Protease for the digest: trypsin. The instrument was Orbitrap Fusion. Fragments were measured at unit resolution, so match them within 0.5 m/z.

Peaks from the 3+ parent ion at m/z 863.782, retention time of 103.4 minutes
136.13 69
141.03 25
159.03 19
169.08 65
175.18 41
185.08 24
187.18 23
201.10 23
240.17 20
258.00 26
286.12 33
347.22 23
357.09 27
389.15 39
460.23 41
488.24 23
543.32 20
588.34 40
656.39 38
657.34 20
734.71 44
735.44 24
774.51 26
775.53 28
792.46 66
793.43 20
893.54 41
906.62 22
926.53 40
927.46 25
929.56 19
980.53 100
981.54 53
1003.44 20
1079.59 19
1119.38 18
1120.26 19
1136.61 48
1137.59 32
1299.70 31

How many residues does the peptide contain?
Number of residues: 26.

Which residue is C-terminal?
The residue is arginine (R).

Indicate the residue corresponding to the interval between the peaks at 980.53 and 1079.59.
Gap 99.06: valine (V), residue mass 99.07.

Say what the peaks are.
ion	m/z
y(10)	980.53
Y immonium	136.13
y(8)	792.46
b(2)-H2O	169.08
y(10) 13C	981.54
y(12)	1136.61
y(15)(2+)	734.71
y(9)	893.54
y(1)	175.18
y(4)	460.23
b(9)	926.53
y(6)	588.34
b(6)	656.39
b(3)	286.12
y(12) 13C	1137.59
y(13)	1299.70
y(8)-H2O	774.51
b(9) 13C	927.46
y(7)	735.44
y(3)	347.22
b(2)	187.18
b(5)	543.32
y(8) 13C	793.43
b(6) 13C	657.34
y(11)	1079.59
a(2)	159.03

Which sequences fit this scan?
DAVEQLAQAPVPAYGVSTGFGALATR (99%)

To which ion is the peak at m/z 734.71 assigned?
Ion: y(15)(2+). m/z: 734.71. Corresponds to the last 15 residues (PAYGVSTGFGALATR), charge 2+.

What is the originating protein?
Histidine ammonia-lyase (hutH, A0QRN7), residues 43 to 68.

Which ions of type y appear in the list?
y1, y3, y4, y6, y7, y8, y9, y10, y11, y12, y13 and y15.